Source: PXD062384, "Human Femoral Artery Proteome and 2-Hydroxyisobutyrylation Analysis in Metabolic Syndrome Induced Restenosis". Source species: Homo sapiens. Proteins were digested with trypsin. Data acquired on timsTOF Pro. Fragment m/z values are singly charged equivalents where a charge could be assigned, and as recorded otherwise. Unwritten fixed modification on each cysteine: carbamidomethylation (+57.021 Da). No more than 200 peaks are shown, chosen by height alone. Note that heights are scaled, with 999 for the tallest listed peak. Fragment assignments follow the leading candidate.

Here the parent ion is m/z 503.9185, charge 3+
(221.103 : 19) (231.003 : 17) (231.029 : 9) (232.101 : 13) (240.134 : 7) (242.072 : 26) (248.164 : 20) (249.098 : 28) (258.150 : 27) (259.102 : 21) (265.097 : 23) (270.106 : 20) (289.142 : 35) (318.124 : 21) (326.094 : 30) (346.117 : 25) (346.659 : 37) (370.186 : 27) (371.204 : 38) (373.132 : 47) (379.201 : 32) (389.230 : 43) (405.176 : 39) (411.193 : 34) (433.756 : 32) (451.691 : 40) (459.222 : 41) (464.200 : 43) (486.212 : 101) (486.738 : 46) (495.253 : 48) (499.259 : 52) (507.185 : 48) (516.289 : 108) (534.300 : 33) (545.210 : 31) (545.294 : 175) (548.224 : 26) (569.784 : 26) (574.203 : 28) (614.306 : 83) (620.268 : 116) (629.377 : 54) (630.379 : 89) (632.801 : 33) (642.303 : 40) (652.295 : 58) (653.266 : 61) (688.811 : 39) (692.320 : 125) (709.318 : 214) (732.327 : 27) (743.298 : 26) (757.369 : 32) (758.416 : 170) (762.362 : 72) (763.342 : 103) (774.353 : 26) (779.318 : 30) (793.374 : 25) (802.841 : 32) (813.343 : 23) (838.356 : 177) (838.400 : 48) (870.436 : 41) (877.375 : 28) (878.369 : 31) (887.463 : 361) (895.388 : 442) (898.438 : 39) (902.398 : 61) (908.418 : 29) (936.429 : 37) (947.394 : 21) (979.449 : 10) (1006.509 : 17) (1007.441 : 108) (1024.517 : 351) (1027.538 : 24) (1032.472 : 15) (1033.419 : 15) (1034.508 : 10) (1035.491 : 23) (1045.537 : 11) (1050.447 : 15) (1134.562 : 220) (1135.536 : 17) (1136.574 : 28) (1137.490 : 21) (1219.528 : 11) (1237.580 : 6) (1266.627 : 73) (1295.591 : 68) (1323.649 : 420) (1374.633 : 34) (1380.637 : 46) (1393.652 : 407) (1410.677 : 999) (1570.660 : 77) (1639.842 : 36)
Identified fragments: 516.289 (y4), 629.377 (y5), 758.416 (y6), 887.463 (y7), 1024.517 (y8), 1266.627 (y10), 1323.649 (y11), 1410.677 (y12), 371.204 (y3-NH3), 499.259 (y4-NH3), 870.436 (y7-NH3), 1006.509 (y8-H2O), 1134.562 (y9-H2O), 1135.536 (y9-NH3), 1393.652 (y12-NH3), 1219.528 (b11-NH3)
Assignment: VSGNQHEELQNVR
Confidence: high, 99%
Error: +0.3 ppm; Explained intensity: 45%; Cleavages seen: 8 of 12; Protein: Atlastin-1 (ATL1, Q8WXF7); Order taken from the database: N4-Q5, Q10-R13